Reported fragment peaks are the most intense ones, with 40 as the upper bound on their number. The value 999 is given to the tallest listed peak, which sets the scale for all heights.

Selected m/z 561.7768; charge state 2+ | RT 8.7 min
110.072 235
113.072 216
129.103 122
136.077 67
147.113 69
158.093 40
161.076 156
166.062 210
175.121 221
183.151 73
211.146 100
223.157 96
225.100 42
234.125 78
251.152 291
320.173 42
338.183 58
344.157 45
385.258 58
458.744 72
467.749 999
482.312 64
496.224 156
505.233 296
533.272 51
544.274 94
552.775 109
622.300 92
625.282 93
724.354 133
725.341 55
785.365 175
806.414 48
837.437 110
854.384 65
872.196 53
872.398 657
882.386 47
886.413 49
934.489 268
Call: IHSYTMSQR
P(correct): 0.99
Other candidates: none
Mods: none; Molecular formula: C47H75N15O15S; Calculated monoisotopic mass: 1121.5288 Da; Precursor mass error: +9.1 ppm; Share of listed intensity explained: 45%; Bond coverage: 5 of 8; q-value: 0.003; Protein: Glyceraldehyde-3-phosphate dehydrogenase (gap, A0A4P6HKA0); Location: 176-184; Observed mass: 1121.539 Da; Peptide ends: one end was not made by the enzyme
Annotation: [(175.121, "y1"), (622.300, "y5"), (785.365, "y6"), (872.398, "y7"), (505.233, "y8^2"), (251.152, "b2"), (338.183, "b3"), (158.093, "y1-17"), (854.384, "y7-18"), (496.224, "y8-18^2"), (320.173, "b3-18"), (223.157, "a2"), (552.775, "precursor-18^2"), (225.100, "internal HS"), (110.072, "Imm-H"), (136.077, "Imm-Y")]

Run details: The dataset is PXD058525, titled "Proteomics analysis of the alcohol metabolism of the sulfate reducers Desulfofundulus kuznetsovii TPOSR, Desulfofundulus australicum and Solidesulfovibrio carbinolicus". The sample: material: cells; genotype: wild type; treatment: electron donor: ethanol; dose: 20 mM; medium: sulfate basal medium with cobalt and vitamin B12; time: mid-exponential phase. Proteins were cut into peptides with trypsin. Note that the data were acquired on Orbitrap Exploris 480 with HCD fragmentation.